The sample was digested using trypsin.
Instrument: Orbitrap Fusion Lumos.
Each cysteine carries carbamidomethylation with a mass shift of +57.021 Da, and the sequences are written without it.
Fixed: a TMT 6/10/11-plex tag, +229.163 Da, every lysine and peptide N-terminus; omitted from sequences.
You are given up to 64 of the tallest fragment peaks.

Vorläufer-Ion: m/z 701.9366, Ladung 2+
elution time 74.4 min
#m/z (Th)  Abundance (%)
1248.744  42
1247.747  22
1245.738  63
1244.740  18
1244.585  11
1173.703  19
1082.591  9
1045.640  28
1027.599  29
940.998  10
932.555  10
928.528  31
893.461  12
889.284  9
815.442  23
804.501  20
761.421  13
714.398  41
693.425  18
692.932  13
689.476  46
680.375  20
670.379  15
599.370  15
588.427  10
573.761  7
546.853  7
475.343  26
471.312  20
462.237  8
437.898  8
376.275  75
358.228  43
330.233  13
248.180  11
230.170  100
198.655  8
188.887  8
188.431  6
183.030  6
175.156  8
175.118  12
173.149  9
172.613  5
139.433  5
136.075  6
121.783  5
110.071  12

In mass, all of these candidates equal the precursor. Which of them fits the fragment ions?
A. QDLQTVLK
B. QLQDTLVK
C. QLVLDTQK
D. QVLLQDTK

QLQDTLVK, listed as B.

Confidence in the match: confident
Interpreted peaks: {"intact tag": 230.17, "a1+": 330.23, "b1+": 358.23, "y1+": 376.28, "b2+": 471.31, "y2+": 475.34, "y3+": 588.43, "b3+": 599.37, "y4+": 689.48, "precursor-H2O++": 692.93, "precursor-NH3++": 693.43, "b4+": 714.40, "y5+": 804.50, "b5+": 815.44, "b6+": 928.53, "y6+": 932.56, "b7+": 1027.60, "y7+": 1045.64}